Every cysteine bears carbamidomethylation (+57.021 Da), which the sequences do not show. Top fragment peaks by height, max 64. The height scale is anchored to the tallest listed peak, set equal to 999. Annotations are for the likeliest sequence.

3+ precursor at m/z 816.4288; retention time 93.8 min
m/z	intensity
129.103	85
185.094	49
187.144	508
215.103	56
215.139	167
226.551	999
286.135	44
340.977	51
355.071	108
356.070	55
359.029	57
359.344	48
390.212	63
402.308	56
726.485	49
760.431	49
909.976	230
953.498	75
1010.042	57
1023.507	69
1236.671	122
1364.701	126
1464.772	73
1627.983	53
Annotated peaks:
390.212: y4
760.431: y7
1236.671: y11
1364.701: y12
909.976: y16++
953.498: y17++
1010.042: y18++
215.139: b2
187.144: a2
185.094: SP internal
215.103: VD internal
Interpretation: TIVDLSPEEVQTLFDIEKAGSR
Probability correct: 0.90
Formula: C107H175N27O38
Precursor error: +2.2 ppm
Share of listed intensity explained: 46%
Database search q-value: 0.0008
From protein: NADP-dependent oxidoreductase domain-containing protein (FOMPIDRAFT_128439, S8FL78)
Precursor neutral mass: 2446.265 Da

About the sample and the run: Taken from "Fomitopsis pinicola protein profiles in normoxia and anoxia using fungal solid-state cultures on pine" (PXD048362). Source species: Fomitopsis pinicola. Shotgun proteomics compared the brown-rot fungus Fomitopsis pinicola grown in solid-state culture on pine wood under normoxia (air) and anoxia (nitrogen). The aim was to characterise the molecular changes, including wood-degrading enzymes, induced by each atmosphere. The protease used was trypsin. The instrument in this experiment was Orbitrap Exploris 480.